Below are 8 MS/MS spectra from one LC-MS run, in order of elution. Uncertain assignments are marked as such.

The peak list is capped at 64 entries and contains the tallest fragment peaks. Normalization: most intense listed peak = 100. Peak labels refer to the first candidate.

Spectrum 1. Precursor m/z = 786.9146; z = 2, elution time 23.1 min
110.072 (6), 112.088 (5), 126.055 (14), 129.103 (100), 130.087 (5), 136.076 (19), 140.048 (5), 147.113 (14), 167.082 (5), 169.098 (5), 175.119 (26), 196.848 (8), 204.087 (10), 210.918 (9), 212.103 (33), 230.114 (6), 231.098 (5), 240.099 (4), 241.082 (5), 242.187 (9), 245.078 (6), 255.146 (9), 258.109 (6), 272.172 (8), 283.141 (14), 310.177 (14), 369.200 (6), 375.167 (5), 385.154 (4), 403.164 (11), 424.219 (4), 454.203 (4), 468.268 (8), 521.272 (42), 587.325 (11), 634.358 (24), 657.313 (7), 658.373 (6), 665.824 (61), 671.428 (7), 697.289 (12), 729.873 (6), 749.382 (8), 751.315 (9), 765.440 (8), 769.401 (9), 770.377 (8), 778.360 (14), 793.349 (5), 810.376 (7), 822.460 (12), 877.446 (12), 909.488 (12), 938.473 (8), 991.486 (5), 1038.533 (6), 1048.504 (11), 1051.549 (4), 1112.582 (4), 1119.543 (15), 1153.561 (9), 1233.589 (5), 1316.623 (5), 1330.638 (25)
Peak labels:
m/z 129.103: y1-H2O
m/z 130.087: y1-NH3
m/z 136.076: imm(Y)
m/z 147.113: y1
m/z 242.187: b2
m/z 283.141: internal PNA
m/z 310.177: y2
m/z 375.167: internal PNY
m/z 424.219: y3
m/z 454.203: internal PNAGN
m/z 521.272: y4
m/z 634.358: y5
m/z 657.313: y13-NH3²⁺
m/z 665.824: y13²⁺
m/z 729.873: y14²⁺
m/z 749.382: y6
m/z 877.446: y8
m/z 938.473: b10
m/z 991.486: y9
m/z 1048.504: y10
m/z 1051.549: b11
m/z 1119.543: y11
m/z 1233.589: y12
m/z 1330.638: y13
Interpretation: LKPNAGNGADLPNYK with an M+1 precursor
Reliability: 99%

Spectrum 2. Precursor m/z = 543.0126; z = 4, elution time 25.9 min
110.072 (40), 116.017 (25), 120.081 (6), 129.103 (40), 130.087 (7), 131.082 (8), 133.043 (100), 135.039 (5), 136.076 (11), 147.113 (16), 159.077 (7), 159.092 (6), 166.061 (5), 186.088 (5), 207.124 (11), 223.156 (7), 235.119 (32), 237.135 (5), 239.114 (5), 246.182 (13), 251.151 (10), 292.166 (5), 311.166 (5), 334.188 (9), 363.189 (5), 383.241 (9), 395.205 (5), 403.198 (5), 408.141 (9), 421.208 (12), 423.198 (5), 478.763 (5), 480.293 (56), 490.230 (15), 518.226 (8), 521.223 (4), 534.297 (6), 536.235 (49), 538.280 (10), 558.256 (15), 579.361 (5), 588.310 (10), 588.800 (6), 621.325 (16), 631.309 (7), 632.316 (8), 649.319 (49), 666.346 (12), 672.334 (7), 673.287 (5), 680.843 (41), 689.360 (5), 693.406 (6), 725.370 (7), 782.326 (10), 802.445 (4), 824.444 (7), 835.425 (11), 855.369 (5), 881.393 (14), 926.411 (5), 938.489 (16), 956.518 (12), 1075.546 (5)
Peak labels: none
Interpretation: unidentified

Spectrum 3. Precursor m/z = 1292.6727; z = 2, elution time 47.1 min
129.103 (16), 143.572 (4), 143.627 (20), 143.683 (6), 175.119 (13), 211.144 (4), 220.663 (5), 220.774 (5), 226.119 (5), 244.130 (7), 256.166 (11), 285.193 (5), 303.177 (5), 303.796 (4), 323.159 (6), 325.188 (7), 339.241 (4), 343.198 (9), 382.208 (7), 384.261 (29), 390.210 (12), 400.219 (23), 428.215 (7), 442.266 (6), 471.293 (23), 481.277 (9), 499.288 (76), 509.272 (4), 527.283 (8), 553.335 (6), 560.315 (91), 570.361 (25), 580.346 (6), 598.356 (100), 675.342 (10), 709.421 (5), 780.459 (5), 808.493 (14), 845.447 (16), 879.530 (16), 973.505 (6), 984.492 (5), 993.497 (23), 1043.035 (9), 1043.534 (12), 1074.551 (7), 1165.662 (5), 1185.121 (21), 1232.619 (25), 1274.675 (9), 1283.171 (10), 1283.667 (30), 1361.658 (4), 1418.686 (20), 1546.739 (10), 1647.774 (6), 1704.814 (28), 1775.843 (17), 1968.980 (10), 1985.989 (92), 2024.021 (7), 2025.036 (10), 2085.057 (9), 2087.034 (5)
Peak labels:
m/z 175.119: y1
m/z 211.144: internal PL
m/z 244.130: internal DK
m/z 256.166: internal GVV
m/z 285.193: internal KGV
m/z 303.177: y2
m/z 325.188: b3-H2O
m/z 343.198: b3
m/z 382.208: b4-H2O
m/z 384.261: internal KGVV
m/z 390.210: y3
m/z 400.219: b4
m/z 471.293: a5
m/z 481.277: b5-H2O
m/z 499.288: b5
m/z 560.315: y5
m/z 570.361: a6
m/z 580.346: b6-H2O
m/z 598.356: b6
m/z 675.342: y6
m/z 808.493: b8
m/z 845.447: y8
m/z 879.530: b9
m/z 973.505: y9
m/z 984.492: y20-H2O²⁺
m/z 993.497: y20²⁺
m/z 1043.035: y21²⁺
m/z 1043.534: y21²⁺+i
m/z 1074.551: y10
m/z 1165.662: b12
m/z 1185.121: y24²⁺
m/z 1232.619: y12
m/z 1283.171: p-H2O²⁺
m/z 1283.667: p-NH3²⁺
m/z 1361.658: y13
m/z 1418.686: y14
m/z 1546.739: y15
m/z 1704.814: y17
m/z 1775.843: y18
m/z 1985.989: y20
m/z 2024.021: b21
m/z 2025.036: b21+i
m/z 2085.057: y21
Interpretation: VDKGVVPLAGTQGEGTTQGLDGLSQR with an M+1 precursor
Reliability: 99%

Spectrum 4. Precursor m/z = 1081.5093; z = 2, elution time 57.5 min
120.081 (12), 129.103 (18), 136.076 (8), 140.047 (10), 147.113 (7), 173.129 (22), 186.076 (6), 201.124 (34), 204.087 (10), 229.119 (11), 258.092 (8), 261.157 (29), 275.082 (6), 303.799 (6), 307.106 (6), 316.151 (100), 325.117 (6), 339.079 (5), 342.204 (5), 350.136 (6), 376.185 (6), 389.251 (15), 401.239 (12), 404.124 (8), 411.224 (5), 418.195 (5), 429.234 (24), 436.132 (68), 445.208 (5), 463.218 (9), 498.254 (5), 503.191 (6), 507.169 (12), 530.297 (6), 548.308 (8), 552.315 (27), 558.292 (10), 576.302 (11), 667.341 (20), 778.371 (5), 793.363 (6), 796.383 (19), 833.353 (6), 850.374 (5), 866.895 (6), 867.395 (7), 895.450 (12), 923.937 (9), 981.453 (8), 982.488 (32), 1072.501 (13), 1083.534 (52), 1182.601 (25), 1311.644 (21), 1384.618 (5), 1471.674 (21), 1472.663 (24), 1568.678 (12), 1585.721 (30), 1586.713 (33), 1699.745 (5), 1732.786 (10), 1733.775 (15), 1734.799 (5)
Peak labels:
m/z 120.081: imm(F)
m/z 129.103: y1-H2O
m/z 136.076: imm(Y)
m/z 147.113: y1
m/z 173.129: a2
m/z 201.124: b2
m/z 229.119: internal LD
m/z 261.157: y2
m/z 275.082: internal NC(cam)
m/z 316.151: b3
m/z 342.204: internal LDL
m/z 376.185: internal DLF
m/z 389.251: y3
m/z 401.239: a4
m/z 404.124: internal NC(cam)E
m/z 411.224: b4-H2O
m/z 429.234: b4
m/z 503.191: internal NC(cam)EV
m/z 548.308: a5
m/z 552.315: y4
m/z 558.292: b5-H2O
m/z 576.302: b5
m/z 667.341: y5
m/z 778.371: y6-H2O
m/z 793.363: y13²⁺
m/z 796.383: y6
m/z 833.353: b7-NH3
m/z 850.374: b7
m/z 866.895: y14²⁺
m/z 867.395: y14²⁺+i
m/z 895.450: y7
m/z 982.488: y8
m/z 1072.501: p-NH3²⁺
m/z 1083.534: y9
m/z 1182.601: y10
m/z 1311.644: y11
m/z 1471.674: y12
m/z 1568.678: y13-NH3
m/z 1585.721: y13
m/z 1586.713: y13+i
m/z 1732.786: y14
m/z 1733.775: y14+i
Interpretation: SLDLFNC(cam)EVTSVEDYKNK with an M+1 precursor
Reliability: 99%

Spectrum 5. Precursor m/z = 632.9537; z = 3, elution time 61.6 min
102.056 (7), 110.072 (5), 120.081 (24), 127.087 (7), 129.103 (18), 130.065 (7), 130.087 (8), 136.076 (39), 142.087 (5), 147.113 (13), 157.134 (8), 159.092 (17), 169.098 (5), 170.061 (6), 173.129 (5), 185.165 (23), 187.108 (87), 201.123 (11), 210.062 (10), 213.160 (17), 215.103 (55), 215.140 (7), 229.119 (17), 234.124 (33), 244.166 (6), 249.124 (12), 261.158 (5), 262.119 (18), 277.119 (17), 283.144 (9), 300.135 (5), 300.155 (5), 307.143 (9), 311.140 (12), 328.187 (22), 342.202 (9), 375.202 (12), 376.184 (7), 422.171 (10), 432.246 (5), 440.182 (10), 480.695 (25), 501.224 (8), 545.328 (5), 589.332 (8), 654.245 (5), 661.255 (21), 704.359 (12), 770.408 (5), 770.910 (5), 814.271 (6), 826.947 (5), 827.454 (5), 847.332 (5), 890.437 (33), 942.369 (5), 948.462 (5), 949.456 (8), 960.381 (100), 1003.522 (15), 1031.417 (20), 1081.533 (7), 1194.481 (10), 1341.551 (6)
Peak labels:
m/z 102.056: imm(E)
m/z 110.072: imm(H)
m/z 120.081: imm(F)
m/z 129.103: y1-H2O
m/z 130.087: y1-NH3
m/z 136.076: imm(Y)
m/z 147.113: y1
m/z 159.092: imm(W)
m/z 185.165: internal VL-CO
m/z 187.108: a2
m/z 201.123: internal VE-CO
m/z 213.160: internal VL
m/z 215.103: b2
m/z 229.119: internal VE
m/z 249.124: internal EF-CO
m/z 277.119: internal EF
m/z 283.144: internal FY-CO
m/z 300.135: internal P(ox)W
m/z 307.143: y2
m/z 311.140: internal FY
m/z 328.187: b3
m/z 342.202: internal LVE
m/z 376.184: internal VEF
m/z 422.171: internal EFY-H2O
m/z 440.182: internal EFY
m/z 480.695: y7²⁺
m/z 501.224: y4
m/z 654.245: internal P(ox)WC(cam)GH
m/z 661.255: y5
m/z 814.271: internal P(ox)WC(cam)GHC(cam)
m/z 847.332: y6
m/z 960.381: y7
m/z 1031.417: y8
m/z 1194.481: y9
m/z 1341.551: y10
Interpretation: DVLVEFYAP(ox)WC(cam)GHC(cam)K
Reliability: 70%
Not ruled out: DVIVEFYAP(ox)WC(cam)GHC(cam)K, probability 15%; DVLVEFYAPW(ox)C(cam)GHC(cam)K, probability 5%

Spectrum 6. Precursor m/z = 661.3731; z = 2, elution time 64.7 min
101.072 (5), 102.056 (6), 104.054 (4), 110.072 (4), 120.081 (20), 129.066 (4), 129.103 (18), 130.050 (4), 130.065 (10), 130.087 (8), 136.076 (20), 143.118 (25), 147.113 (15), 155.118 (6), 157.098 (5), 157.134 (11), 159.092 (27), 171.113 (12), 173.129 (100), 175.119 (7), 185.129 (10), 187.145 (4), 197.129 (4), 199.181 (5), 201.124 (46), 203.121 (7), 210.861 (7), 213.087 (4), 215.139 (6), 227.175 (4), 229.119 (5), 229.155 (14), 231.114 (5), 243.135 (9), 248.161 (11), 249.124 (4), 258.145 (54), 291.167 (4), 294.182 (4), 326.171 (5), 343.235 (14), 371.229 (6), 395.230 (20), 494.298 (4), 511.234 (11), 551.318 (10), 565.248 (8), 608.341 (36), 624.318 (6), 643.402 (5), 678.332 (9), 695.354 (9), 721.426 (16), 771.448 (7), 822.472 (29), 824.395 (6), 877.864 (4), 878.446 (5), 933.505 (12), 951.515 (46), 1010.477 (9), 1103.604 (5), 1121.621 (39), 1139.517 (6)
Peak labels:
m/z 102.056: imm(E)
m/z 120.081: imm(F)
m/z 129.103: y1-H2O
m/z 130.087: y1-NH3
m/z 143.118: internal LG-CO
m/z 147.113: y1
m/z 157.098: internal GV
m/z 171.113: internal LG
m/z 173.129: a2
m/z 187.145: internal TL-CO
m/z 197.129: internal TL-H2O
m/z 201.124: b2
m/z 215.139: internal TL
m/z 231.114: internal FT-H2O
m/z 243.135: internal IE
m/z 248.161: y2
m/z 249.124: internal FT
m/z 258.145: b3
m/z 343.235: a4
m/z 371.229: b4
m/z 395.230: y3
m/z 494.298: y4
m/z 551.318: y5
m/z 608.341: y6
m/z 721.426: y7
m/z 822.472: y8
m/z 933.505: y9-H2O
m/z 951.515: y9
m/z 1103.604: y11-H2O
m/z 1121.621: y11
Interpretation: SLGIETLGGVFTK
Reliability: 99%

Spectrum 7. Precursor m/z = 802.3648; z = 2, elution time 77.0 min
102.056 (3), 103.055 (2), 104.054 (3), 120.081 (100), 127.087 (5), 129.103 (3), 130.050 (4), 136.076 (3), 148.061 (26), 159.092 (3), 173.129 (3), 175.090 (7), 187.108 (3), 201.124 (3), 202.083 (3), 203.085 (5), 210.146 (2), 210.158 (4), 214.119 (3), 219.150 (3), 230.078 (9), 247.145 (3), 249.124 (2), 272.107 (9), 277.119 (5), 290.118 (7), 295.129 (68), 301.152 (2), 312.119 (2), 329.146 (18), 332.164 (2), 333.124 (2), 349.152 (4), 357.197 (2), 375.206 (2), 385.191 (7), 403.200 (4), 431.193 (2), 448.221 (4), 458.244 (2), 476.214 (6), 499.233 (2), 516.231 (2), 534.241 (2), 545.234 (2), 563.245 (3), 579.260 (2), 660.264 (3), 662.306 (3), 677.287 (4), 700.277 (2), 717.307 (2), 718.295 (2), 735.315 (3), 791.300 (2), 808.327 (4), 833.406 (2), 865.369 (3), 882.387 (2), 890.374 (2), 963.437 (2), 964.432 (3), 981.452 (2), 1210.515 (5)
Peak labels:
m/z 102.056: imm(E)
m/z 104.054: imm(M)
m/z 120.081: imm(F)
m/z 130.050: y1-H2O
m/z 148.061: y1
m/z 173.129: internal SI-CO
m/z 175.090: a2
m/z 201.124: internal SI
m/z 202.083: internal NS
m/z 203.085: b2
m/z 214.119: internal VN
m/z 219.150: internal FV-CO
m/z 230.078: internal ND
m/z 247.145: internal FV
m/z 272.107: b3-H2O
m/z 277.119: y2-H2O
m/z 290.118: b3
m/z 295.129: y2
m/z 329.146: internal VND
m/z 332.164: internal MSI
m/z 333.124: internal MNS
m/z 349.152: internal NSF
m/z 375.206: a4
m/z 385.191: b4-H2O
m/z 403.200: b4
m/z 448.221: internal NSFV
m/z 476.214: internal FVND
m/z 516.231: b5-H2O
m/z 534.241: b5
m/z 717.307: b7-H2O
m/z 718.295: b7-NH3
m/z 735.315: b7
m/z 865.369: b8-NH3
m/z 882.387: b8
m/z 963.437: b9-H2O
m/z 964.432: b9-NH3
m/z 981.452: b9
m/z 1210.515: b11
Interpretation: AMSIMNSFVNDVFE
Reliability: 99%

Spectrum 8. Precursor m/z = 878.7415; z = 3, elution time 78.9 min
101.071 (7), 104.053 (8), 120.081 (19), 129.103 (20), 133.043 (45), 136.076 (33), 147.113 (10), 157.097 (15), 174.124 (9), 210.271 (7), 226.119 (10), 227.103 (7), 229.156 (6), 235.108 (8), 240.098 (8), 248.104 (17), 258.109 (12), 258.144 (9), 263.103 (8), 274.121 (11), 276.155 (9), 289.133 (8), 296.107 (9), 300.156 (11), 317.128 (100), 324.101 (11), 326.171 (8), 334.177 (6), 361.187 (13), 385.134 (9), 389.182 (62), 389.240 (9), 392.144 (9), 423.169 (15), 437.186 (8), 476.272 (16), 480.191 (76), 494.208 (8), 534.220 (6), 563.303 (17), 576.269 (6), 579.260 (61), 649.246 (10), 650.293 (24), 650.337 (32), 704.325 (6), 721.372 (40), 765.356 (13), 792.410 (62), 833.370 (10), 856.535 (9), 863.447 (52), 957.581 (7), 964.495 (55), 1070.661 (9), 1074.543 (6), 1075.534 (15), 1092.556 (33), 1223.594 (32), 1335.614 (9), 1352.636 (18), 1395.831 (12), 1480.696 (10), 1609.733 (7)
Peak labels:
m/z 101.071: imm(Q)
m/z 104.053: imm(M)
m/z 120.081: imm(F)
m/z 129.103: a1
m/z 133.043: imm(C(cam))
m/z 136.076: imm(Y)
m/z 147.113: y1
m/z 157.097: b1
m/z 235.108: internal DF-CO
m/z 240.098: internal EQ-H2O
m/z 258.109: internal EQ
m/z 258.144: y2-H2O
m/z 263.103: internal DF
m/z 276.155: y2
m/z 289.133: a2
m/z 296.107: internal C(cam)Y-CO
m/z 300.156: internal ALD
m/z 317.128: b2
m/z 324.101: internal C(cam)Y
m/z 334.177: internal YVA
m/z 361.187: y7²⁺
m/z 389.240: y3
m/z 392.144: internal DFE
m/z 423.169: internal C(cam)YV
m/z 476.272: y4
m/z 480.191: b3
m/z 494.208: internal C(cam)YVA
m/z 534.220: internal FEQE
m/z 563.303: y5
m/z 579.260: b4
m/z 650.293: b5
m/z 650.337: y6
m/z 721.372: y7
m/z 792.410: y8
m/z 863.447: y9
m/z 964.495: y10
m/z 1074.543: y11-H2O
m/z 1075.534: y11-NH3
m/z 1092.556: y11
m/z 1223.594: y12
m/z 1335.614: y13-NH3
m/z 1352.636: y13
m/z 1480.696: y14
m/z 1609.733: y15
Interpretation: (carb)-LC(cam)YVALDFEQEMQTAAASSSLEK
Reliability: 90%

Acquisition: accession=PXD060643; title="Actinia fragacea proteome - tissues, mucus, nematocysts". The material is from Actinia fragacea. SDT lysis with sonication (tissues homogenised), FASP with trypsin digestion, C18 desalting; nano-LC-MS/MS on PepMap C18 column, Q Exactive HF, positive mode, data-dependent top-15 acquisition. The sample: extract: SDT buffer protein extract, trypsin digest. Enzyme: trypsin. The instrument was Q Exactive HF, and the fragmentation method was HCD.